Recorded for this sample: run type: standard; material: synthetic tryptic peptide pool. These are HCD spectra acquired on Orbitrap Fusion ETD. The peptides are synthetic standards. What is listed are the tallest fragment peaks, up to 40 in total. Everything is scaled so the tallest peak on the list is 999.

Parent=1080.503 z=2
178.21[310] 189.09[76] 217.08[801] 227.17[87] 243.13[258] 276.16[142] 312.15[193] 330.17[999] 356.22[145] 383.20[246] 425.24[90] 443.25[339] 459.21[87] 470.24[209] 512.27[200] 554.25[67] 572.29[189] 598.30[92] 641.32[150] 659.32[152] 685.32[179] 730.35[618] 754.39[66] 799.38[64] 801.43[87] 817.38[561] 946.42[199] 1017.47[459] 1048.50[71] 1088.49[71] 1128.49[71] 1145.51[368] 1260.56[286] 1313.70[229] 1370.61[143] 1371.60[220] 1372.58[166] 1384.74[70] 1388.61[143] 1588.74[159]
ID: SEILESLQDGAAESPYSHLGG (prob. 99%)
Molecular formula: C92H142N24O36 | Bond coverage: 15 of 20 | Cleavage: one end was not made by the enzyme | Order taken from the database: S1-E2, P15-Y16, H18-G21
Explained peaks:
- 189.09: a2
- 217.08: b2
- 227.17: int. IL
- 243.13: int. EI
- 312.15: b3-H2O
- 330.17: b3
- 356.22: int. EIL
- 383.20: y4
- 425.24: b4-H2O
- 443.25: b4
- 470.24: y5
- 572.29: b5
- 598.30: int. PYSHL
- 641.32: b6-H2O
- 659.32: b6
- 730.35: y7
- 754.39: b7-H2O
- 799.38: y8-H2O
- 817.38: y8
- 946.42: y9
- 1017.47: y10
- 1088.49: y11
- 1145.51: y12
- 1260.56: y13
- 1370.61: y14-H2O
- 1371.60: y14-NH3
- 1372.58: y14-NH3 isotope
- 1388.61: y14
- 1588.74: y16